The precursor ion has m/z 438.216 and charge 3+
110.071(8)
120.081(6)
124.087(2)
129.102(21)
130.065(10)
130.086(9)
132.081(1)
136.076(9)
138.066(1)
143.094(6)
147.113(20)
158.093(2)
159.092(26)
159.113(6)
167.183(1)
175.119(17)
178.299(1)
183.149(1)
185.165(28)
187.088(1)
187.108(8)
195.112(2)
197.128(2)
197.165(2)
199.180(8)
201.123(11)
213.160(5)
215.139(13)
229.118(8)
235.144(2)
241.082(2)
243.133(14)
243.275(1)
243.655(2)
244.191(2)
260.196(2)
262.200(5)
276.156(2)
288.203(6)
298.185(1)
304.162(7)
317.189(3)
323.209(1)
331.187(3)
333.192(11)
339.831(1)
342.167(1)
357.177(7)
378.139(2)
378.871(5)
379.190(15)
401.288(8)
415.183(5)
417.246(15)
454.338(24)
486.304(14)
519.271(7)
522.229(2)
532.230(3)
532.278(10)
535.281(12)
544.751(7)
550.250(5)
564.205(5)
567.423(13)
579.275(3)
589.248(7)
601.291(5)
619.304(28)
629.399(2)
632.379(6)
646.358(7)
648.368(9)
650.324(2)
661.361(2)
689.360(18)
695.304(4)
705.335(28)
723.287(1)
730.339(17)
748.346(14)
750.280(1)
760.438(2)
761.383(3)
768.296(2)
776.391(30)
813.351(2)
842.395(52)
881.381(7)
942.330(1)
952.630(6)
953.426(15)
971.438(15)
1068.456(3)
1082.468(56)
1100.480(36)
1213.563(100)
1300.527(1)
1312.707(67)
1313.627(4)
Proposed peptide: VLEEHGEWWK
Confidence: 99%
Intensity explained: 46%
Bonds covered: 8 of 9
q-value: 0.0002
From protein: Tyrosine-protein kinase Lyn (LYN, P07948)
Measured neutral mass: 1311.626 Da
Peak annotations: immonium H = 110.071, y1-H2O = 129.102, y1-NH3 = 130.086, y1 = 147.113, immonium W = 159.092, a2 = 185.165, b2 = 213.160, int LE-CO = 215.139, int LE = 243.133, y2 = 333.192, y3 = 519.271, y5 = 705.335, y6 = 842.395, y7-H2O = 953.426, y7 = 971.438, y8-H2O = 1082.468, y8 = 1100.480, y9 = 1213.563

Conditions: Sample: Homo sapiens. Affinity purification-mass spectrometry of Twin-Strep-tagged PD-1 expressed in Jurkat T cells to define the PD-1 interactome after contact with Raji B cells, with or without PD-L1 and the superantigen SEE. Cells were lysed before or 2 and 5 min after contact, with untagged PD-1 Jurkat cells as specificity controls, in three biological replicates. The runs here are peak lists from data-dependent runs used for spectral library building. Sample details: strain: Jurkat T cells with Raji B cells; material: cell lysate; extract: Strep-Tactin affinity purification of PD-1 complexes. Protease used: trypsin. MS/MS acquired on Orbitrap Fusion Lumos. Fragment m/z values are singly charged equivalents where a charge could be assigned, and as recorded otherwise.